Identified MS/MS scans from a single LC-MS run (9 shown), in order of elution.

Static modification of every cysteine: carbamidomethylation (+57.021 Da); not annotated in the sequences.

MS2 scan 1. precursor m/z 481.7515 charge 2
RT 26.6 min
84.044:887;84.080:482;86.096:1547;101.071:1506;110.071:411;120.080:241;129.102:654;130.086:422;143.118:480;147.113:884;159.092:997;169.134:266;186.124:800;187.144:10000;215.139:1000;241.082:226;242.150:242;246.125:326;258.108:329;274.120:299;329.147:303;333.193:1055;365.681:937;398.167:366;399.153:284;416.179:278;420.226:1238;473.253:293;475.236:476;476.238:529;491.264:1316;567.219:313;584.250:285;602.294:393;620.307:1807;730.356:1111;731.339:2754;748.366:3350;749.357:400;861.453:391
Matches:
1. TLQEASWK [near certain]
Fragment assignments:
84.044:887 "imm(E-H2O)";84.080:482 "imm(K-NH3)";86.096:1547 "imm(L/I)";101.071:1506 "imm(Q)";110.071:411 "?";120.080:241 "?";129.102:654 "y1-H2O+";130.086:422 "y1-NH3+";143.118:480 "?";147.113:884 "y1+";159.092:997 "imm(W)";169.134:266 "?";186.124:800 "?";187.144:10000 "a2+";215.139:1000 "b2+";241.082:226 "?";242.150:242 "internal LQ";246.125:326 "internal SW-CO";258.108:329 "internal QE";274.120:299 "internal SW";329.147:303 "internal QEA";333.193:1055 "y2+";365.681:937 "y6-H2O++";398.167:366 "?";399.153:284 "?";416.179:278 "internal QEAS";420.226:1238 "y3+";473.253:293 "y4-H2O+";475.236:476 "?";476.238:529 "?";491.264:1316 "y4+";567.219:313 "?";584.250:285 "?";602.294:393 "y5-H2O+";620.307:1807 "y5+";730.356:1111 "y6-H2O+";731.339:2754 "y6-NH3+";748.366:3350 "y6+";749.357:400 "?";861.453:391 "y7+"

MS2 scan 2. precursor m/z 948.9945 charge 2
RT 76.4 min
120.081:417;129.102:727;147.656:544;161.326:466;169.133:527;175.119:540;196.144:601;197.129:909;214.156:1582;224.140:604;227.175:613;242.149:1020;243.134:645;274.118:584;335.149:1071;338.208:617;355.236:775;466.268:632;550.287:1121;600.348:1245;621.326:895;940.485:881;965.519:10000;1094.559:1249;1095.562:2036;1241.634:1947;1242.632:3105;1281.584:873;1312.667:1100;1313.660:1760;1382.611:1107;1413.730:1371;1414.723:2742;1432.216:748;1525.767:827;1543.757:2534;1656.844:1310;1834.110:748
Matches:
1. QLLETAFEPGPNPQLSR [near certain]
Fragment assignments:
120.081:417 "imm(F)";129.102:727 "?";147.656:544 "?";161.326:466 "?";169.133:527 "?";175.119:540 "y1+";196.144:601 "?";197.129:909 "?";214.156:1582 "a2+";224.140:604 "b2-H2O+";227.175:613 "internal LL";242.149:1020 "b2+";243.134:645 "internal LE";274.118:584 "?";335.149:1071 "?";338.208:617 "b3-NH3+";355.236:775 "b3+";466.268:632 "b4-H2O+";550.287:1121 "?";600.348:1245 "y5+";621.326:895 "y11++";940.485:881 "p-NH3++";965.519:10000 "y9+";1094.559:1249 "y10+";1095.562:2036 "?";1241.634:1947 "y11+";1242.632:3105 "?";1281.584:873 "?";1312.667:1100 "y12+";1313.660:1760 "y12+ isotope";1382.611:1107 "?";1413.730:1371 "y13+";1414.723:2742 "?";1432.216:748 "?";1525.767:827 "?";1543.757:2534 "?";1656.844:1310 "?";1834.110:748 "?"

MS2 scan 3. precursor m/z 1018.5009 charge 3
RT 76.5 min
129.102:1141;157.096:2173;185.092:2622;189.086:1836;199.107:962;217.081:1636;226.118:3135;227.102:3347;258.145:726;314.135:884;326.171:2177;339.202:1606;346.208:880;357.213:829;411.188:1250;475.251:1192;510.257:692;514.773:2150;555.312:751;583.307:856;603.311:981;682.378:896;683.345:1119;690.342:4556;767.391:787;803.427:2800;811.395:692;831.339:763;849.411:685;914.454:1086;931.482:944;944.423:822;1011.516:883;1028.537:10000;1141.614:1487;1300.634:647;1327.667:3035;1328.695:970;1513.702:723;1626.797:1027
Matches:
1. SEPSPEVSGLVKEEEEGELPQISQEQAK [very likely]
Fragment assignments:
129.102:1141 "y1-H2O+";157.096:2173 "internal PS-CO";185.092:2622 "internal PS";189.086:1836 "a2+";199.107:962 "internal EP-CO";217.081:1636 "b2+";226.118:3135 "internal PQ";227.102:3347 "internal EP";258.145:726 "internal KE";314.135:884 "b3+";326.171:2177 "internal PEV";339.202:1606 "internal LPQ";346.208:880 "y3+";357.213:829 "internal VKE";411.188:1250 "internal EPSP";475.251:1192 "y4+";510.257:692 "internal PSPEV";514.773:2150 "y9++";555.312:751 "?";583.307:856 "internal PEVSGL";603.311:981 "y5+";682.378:896 "?";683.345:1119 "?";690.342:4556 "y6+";767.391:787 "?";803.427:2800 "y7+";811.395:692 "?";831.339:763 "?";849.411:685 "?";914.454:1086 "y8-NH3+";931.482:944 "y8+";944.423:822 "?";1011.516:883 "y9-NH3+";1028.537:10000 "y9+";1141.614:1487 "y10+";1300.634:647 "?";1327.667:3035 "?";1328.695:970 "?";1513.702:723 "?";1626.797:1027 "?"

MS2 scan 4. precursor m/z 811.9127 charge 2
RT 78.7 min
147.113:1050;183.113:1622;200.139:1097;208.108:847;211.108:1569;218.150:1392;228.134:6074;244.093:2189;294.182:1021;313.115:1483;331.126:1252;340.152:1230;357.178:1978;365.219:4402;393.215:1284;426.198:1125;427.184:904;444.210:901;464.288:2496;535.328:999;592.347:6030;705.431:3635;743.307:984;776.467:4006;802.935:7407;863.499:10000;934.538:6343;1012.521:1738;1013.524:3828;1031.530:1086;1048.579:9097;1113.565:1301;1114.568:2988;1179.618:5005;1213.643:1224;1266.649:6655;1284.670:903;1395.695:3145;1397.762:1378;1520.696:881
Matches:
1. LNESMNASAIGAVFAK [near certain]
Fragment assignments:
147.113:1050 "y1+";183.113:1622 "?";200.139:1097 "a2+";208.108:847 "?";211.108:1569 "b2-NH3+";218.150:1392 "y2+";228.134:6074 "b2+";244.093:2189 "internal NE";294.182:1021 "?";313.115:1483 "internal NES-H2O";331.126:1252 "internal NES";340.152:1230 "b3-NH3+";357.178:1978 "b3+";365.219:4402 "y3+";393.215:1284 "?";426.198:1125 "b4-H2O+";427.184:904 "b4-NH3+";444.210:901 "b4+";464.288:2496 "y4+";535.328:999 "y5+";592.347:6030 "y6+";705.431:3635 "y7+";743.307:984 "b7-NH3+";776.467:4006 "y8+";802.935:7407 "?";863.499:10000 "y9+";934.538:6343 "y10+";1012.521:1738 "?";1013.524:3828 "?";1031.530:1086 "?";1048.579:9097 "y11+";1113.565:1301 "?";1114.568:2988 "?";1179.618:5005 "y12+";1213.643:1224 "?";1266.649:6655 "y13+";1284.670:903 "?";1395.695:3145 "y14+";1397.762:1378 "?";1520.696:881 "?"

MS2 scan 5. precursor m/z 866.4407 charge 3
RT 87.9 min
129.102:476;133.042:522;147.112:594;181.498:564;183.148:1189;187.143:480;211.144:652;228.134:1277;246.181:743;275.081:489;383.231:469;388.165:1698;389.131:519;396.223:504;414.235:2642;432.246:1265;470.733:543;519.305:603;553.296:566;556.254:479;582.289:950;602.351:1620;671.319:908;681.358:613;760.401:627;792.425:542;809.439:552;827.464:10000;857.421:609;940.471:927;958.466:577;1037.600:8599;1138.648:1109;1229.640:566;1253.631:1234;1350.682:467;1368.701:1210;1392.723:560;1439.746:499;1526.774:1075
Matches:
1. INCPSVSVTISADDTPLPQGLGEVK [near certain]
Fragment assignments:
129.102:476 "y1-H2O+";133.042:522 "imm(C(cam))";147.112:594 "y1+";181.498:564 "?";183.148:1189 "internal PL-CO";187.143:480 "?";211.144:652 "internal PL";228.134:1277 "b2+";246.181:743 "y2+";275.081:489 "internal NC";383.231:469 "?";388.165:1698 "b3+";389.131:519 "internal SADD";396.223:504 "internal LPQG";414.235:2642 "y8++";432.246:1265 "y4+";470.733:543 "?";519.305:603 "y10++";553.296:566 "?";556.254:479 "?";582.289:950 "internal PQGLGE";602.351:1620 "y6+";671.319:908 "b6+";681.358:613 "?";760.401:627 "?";792.425:542 "?";809.439:552 "?";827.464:10000 "y8+";857.421:609 "b8+";940.471:927 "?";958.466:577 "b9+";1037.600:8599 "y10+";1138.648:1109 "y11+";1229.640:566 "?";1253.631:1234 "?";1350.682:467 "y13-H2O+";1368.701:1210 "y13+";1392.723:560 "?";1439.746:499 "y14+";1526.774:1075 "y15+"

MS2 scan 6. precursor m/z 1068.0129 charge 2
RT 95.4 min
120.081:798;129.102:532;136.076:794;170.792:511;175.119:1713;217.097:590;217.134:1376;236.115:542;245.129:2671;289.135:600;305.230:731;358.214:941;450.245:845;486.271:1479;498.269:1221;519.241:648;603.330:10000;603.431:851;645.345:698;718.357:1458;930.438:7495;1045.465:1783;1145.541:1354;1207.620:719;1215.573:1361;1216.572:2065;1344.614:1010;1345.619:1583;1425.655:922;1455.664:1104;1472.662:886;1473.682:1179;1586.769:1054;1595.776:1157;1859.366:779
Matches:
1. FSAPFLQEAVDPDDPVTMR [very likely]
Fragment assignments:
120.081:798 "imm(F)";129.102:532 "?";136.076:794 "?";170.792:511 "?";175.119:1713 "y1+";217.097:590 "b2-H2O+";217.134:1376 "internal PF-CO";236.115:542 "?";245.129:2671 "internal PF";289.135:600 "y2-NH3+";305.230:731 "?";358.214:941 "internal PFL";450.245:845 "?";486.271:1479 "internal PFLQ";498.269:1221 "?";519.241:648 "?";603.330:10000 "y5+";603.431:851 "?";645.345:698 "b6-H2O+";718.357:1458 "y6+";930.438:7495 "y8+";1045.465:1783 "y9+";1145.541:1354 "?";1207.620:719 "?";1215.573:1361 "y11+";1216.572:2065 "?";1344.614:1010 "y12+";1345.619:1583 "y12+ isotope";1425.655:922 "?";1455.664:1104 "?";1472.662:886 "y13+";1473.682:1179 "?";1586.769:1054 "?";1595.776:1157 "?";1859.366:779 "?"

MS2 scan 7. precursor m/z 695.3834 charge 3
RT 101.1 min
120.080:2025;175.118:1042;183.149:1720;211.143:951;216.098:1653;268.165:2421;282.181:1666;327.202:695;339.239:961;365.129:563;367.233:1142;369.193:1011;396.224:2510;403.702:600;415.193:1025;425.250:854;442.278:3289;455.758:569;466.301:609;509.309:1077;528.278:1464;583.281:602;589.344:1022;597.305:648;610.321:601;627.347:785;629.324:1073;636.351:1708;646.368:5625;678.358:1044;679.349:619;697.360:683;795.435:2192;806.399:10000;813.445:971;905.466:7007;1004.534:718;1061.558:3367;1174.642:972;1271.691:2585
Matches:
1. NTAQIVSVPLGVVCGFPVAR [near certain]
Fragment assignments:
120.080:2025 "imm(F)";175.118:1042 "y1+";183.149:1720 "internal PL-CO";211.143:951 "internal PL";216.098:1653 "b2+";268.165:2421 "internal PLG";282.181:1666 "?";327.202:695 "?";339.239:961 "?";365.129:563 "internal CGF";367.233:1142 "internal VPLG";369.193:1011 "?";396.224:2510 "?";403.702:600 "y7++";415.193:1025 "b4+";425.250:854 "y4-NH3+";442.278:3289 "y4+";455.758:569 "?";466.301:609 "internal PLGVV";509.309:1077 "?";528.278:1464 "b5+";583.281:602 "?";589.344:1022 "y5+";597.305:648 "?";610.321:601 "b6-NH3+";627.347:785 "b6+";629.324:1073 "?";636.351:1708 "y12++";646.368:5625 "y6+";678.358:1044 "?";679.349:619 "?";697.360:683 "?";795.435:2192 "b8-H2O+";806.399:10000 "y7+";813.445:971 "b8+";905.466:7007 "y8+";1004.534:718 "y9+";1061.558:3367 "y10+";1174.642:972 "y11+";1271.691:2585 "y12+"

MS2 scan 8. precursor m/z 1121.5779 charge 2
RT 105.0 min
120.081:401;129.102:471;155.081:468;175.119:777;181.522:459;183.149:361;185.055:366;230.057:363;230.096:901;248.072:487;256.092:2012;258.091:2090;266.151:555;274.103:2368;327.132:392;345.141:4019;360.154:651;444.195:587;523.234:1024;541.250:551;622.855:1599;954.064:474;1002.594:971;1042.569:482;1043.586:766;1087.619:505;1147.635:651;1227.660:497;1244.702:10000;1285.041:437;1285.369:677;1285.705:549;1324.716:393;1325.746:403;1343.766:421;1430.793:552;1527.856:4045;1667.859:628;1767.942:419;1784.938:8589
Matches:
1. DSAAIPCPSVPPLYTLASLNR [very likely]
Fragment assignments:
120.081:401 "?";129.102:471 "?";155.081:468 "?";175.119:777 "y1+";181.522:459 "?";183.149:361 "?";185.055:366 "b2-H2O+";230.057:363 "?";230.096:901 "internal PC-CO";248.072:487 "?";256.092:2012 "b3-H2O+";258.091:2090 "internal PC";266.151:555 "?";274.103:2368 "b3+";327.132:392 "b4-H2O+";345.141:4019 "b4+";360.154:651 "?";444.195:587 "?";523.234:1024 "?";541.250:551 "?";622.855:1599 "y11++";954.064:474 "?";1002.594:971 "?";1042.569:482 "?";1043.586:766 "?";1087.619:505 "?";1147.635:651 "y10+";1227.660:497 "y11-NH3+";1244.702:10000 "y11+";1285.041:437 "?";1285.369:677 "?";1285.705:549 "?";1324.716:393 "?";1325.746:403 "y12-H2O+";1343.766:421 "y12+";1430.793:552 "y13+";1527.856:4045 "y14+";1667.859:628 "?";1767.942:419 "?";1784.938:8589 "y16+"

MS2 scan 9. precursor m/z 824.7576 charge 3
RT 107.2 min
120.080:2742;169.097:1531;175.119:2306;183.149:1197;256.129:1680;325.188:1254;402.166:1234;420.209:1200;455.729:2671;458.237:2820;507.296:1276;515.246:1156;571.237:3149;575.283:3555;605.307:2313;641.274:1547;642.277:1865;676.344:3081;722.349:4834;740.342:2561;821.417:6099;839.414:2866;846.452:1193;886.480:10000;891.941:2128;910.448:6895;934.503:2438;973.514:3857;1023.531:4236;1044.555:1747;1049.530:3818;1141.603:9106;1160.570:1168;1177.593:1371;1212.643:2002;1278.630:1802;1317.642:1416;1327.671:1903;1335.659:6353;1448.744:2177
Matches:
1. AASLFSLPGDSVDAPASPLAFPGER [very likely]
Fragment assignments:
120.080:2742 "imm(F)";169.097:1531 "?";175.119:2306 "y1+";183.149:1197 "?";256.129:1680 "internal PAS";325.188:1254 "b4-H2O+";402.166:1234 "?";420.209:1200 "?";455.729:2671 "?";458.237:2820 "y4+";507.296:1276 "?";515.246:1156 "?";571.237:3149 "internal PGDSVD";575.283:3555 "?";605.307:2313 "y5+";641.274:1547 "?";642.277:1865 "?";676.344:3081 "y6+";722.349:4834 "?";740.342:2561 "?";821.417:6099 "?";839.414:2866 "?";846.452:1193 "?";886.480:10000 "y8+";891.941:2128 "y18++";910.448:6895 "?";934.503:2438 "?";973.514:3857 "y9+";1023.531:4236 "?";1044.555:1747 "y10+";1049.530:3818 "?";1141.603:9106 "y11+";1160.570:1168 "?";1177.593:1371 "?";1212.643:2002 "y12+";1278.630:1802 "?";1317.642:1416 "?";1327.671:1903 "y13+";1335.659:6353 "?";1448.744:2177 "?"

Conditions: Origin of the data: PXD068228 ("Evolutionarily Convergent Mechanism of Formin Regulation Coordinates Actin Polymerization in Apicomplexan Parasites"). The analysed material came from Toxoplasma gondii ME49. The sample: strain: ME49; extract: in-gel tryptic digest. Enzymatic digestion was performed using trypsin. The peptides were measured on Orbitrap Eclipse.